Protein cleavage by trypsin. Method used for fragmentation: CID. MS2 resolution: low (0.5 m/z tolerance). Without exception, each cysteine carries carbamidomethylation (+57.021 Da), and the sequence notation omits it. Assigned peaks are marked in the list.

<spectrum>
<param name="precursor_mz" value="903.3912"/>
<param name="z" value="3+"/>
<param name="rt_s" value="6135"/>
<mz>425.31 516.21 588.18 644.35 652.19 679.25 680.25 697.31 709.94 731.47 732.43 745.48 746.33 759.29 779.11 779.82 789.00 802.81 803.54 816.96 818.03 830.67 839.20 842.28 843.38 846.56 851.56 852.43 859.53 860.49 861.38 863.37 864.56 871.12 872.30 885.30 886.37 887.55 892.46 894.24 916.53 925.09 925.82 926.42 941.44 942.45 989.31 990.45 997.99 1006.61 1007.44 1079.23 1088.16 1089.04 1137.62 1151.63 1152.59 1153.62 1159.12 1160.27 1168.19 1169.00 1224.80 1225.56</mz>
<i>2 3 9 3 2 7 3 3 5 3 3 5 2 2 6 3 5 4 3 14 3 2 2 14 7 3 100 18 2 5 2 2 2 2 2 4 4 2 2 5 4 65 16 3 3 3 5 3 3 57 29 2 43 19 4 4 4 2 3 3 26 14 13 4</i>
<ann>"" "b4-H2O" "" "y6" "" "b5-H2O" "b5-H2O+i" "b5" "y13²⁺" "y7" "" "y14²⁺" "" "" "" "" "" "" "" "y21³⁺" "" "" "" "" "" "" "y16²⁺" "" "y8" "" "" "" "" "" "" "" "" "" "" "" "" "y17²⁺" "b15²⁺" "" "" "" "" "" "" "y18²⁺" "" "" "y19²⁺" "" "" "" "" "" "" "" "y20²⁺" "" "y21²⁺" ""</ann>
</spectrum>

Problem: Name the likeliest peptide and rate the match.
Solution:
1. EMLCYYFPDASNNDEKSPVSEGR (very strong)

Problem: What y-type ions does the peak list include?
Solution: y6, y7, y8, y13, y14, y16, y17, y18, y19, y20 and y21.

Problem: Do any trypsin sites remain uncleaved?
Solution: Missed cleavages: 1; C-terminal to K16.

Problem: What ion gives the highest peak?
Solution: Identity of m/z 851.56: y16²⁺ - the last 16 residues (PDASNNDEKSPVSEGR), charge 2+.

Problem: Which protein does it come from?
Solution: Uncharacterized protein (CGI_10006577, K1RC37), residues 520 to 542; the same sequence is also encoded elsewhere (other genes: 5).